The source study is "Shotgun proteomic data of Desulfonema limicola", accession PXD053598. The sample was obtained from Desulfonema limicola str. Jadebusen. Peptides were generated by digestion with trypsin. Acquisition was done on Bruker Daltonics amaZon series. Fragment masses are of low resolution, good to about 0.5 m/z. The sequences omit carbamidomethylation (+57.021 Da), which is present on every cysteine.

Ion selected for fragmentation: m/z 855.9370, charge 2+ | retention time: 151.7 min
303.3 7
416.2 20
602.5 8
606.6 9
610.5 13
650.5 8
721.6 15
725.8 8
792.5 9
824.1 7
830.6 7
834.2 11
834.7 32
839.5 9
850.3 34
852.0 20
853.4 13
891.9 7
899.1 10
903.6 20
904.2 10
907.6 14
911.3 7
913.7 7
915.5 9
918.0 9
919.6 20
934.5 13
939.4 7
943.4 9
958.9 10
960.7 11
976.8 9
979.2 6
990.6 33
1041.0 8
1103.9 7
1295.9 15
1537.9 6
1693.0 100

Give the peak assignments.
303.3 is y2 +QR, 416.2 is y3 +L, 602.5 is y4 +W, 919.6 is y7 +DDS, 990.6 is y8 +A, 1103.9 is y9 +I, 721.6 is b6, 792.5 is b7 +A, 907.6 is b8 +D, 1295.9 is b11 +DSW

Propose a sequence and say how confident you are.
MYSILIADDSWLQR [99%]

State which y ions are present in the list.
y2, y3, y4, y7, y8 and y9.

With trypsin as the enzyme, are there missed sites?
No.

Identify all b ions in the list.
b6, b7, b8 and b11.